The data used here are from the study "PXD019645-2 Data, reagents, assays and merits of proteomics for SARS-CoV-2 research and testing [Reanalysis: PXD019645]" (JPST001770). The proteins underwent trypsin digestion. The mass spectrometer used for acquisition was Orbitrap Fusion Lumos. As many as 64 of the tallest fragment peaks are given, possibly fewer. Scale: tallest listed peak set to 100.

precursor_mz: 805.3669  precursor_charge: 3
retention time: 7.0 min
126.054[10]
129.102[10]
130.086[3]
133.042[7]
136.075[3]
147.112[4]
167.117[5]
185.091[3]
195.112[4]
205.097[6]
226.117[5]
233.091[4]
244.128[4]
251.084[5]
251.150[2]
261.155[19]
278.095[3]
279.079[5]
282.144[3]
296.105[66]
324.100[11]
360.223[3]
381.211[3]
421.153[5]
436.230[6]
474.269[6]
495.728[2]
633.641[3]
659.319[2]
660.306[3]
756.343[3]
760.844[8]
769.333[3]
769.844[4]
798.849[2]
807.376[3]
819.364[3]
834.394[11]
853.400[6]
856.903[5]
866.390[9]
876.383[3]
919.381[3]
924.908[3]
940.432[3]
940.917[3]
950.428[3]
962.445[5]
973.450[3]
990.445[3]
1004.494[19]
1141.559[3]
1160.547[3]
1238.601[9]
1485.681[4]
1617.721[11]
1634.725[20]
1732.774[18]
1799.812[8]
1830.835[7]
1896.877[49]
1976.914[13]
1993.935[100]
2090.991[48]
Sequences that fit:
#1 C(cam)YPPPSVQSC(cam)PHGLGSTDNVNK (confidence 0.99)
Theoretical neutral mass: 2413.0791 Da; Precursor error: -0.1 ppm; Explained intensity: 71%; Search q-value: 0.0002
Peak assignments:
y1 147.112
y2 261.155
y3 360.223
y4 474.269
y8 834.394
y10 1004.494
y11 1141.559
y12 1238.601
y14 1485.681
y15++ 807.376
y16++ 856.903
y17 1799.812
y18 1896.877
y19 1993.935
y20 2090.991
b2 324.100
b3 421.153
b15++ 819.364
y1-H2O 129.102
y1-NH3 130.086
y2-NH3 244.128
y15-NH3++ 798.849
y18-NH3++ 940.432
y19-NH3 1976.914
a1 133.042
a2 296.105
internal PP-CO 167.117
internal PS 185.091
internal PP 195.112
internal PPS 282.144
internal PPSV 381.211
Imm-Y 136.075